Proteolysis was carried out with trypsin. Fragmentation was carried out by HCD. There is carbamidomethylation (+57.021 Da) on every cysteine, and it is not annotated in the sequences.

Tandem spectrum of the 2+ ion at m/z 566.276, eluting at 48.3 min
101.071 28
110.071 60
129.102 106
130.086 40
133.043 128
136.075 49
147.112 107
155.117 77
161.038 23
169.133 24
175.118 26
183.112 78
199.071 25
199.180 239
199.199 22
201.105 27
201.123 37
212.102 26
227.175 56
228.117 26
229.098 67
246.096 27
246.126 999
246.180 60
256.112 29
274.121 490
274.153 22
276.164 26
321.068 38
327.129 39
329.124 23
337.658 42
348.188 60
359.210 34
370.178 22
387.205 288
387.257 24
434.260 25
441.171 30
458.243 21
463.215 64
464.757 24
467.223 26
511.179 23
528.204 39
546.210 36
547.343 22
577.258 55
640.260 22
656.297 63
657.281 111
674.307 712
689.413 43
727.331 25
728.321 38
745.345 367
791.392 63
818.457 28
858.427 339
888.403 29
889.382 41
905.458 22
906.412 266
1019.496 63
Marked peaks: y1 147.112; y3 348.188; y4 463.215; y5 577.258; y6 674.307; y6(2+) 337.658; y7 745.345; y8 858.427; b2 274.121; b3 387.205; b4 458.243; y1-H2O 129.102; y1-NH3 130.086; y6-H2O 656.297; y6-NH3 657.281; y7-H2O 727.331; y7-NH3 728.321; b2-H2O 256.112; a1 133.043; a2 246.126; a3 359.210; internal LL-CO 199.180; internal PN 212.102; internal LL 227.175; internal PND 327.129; internal PNDN 441.171; internal PNDNS 528.204
Interpretation: CLLAPNDNSK
P(correct): 99%
Elemental formula: C46H78N14O17S
Theoretical neutral mass: 1130.5390 Da
Share of listed intensity explained: 75%
Cleavages seen: 7 of 9
Neutral mass: 1130.537 Da
Order taken from the database: C1-L2, N8-S9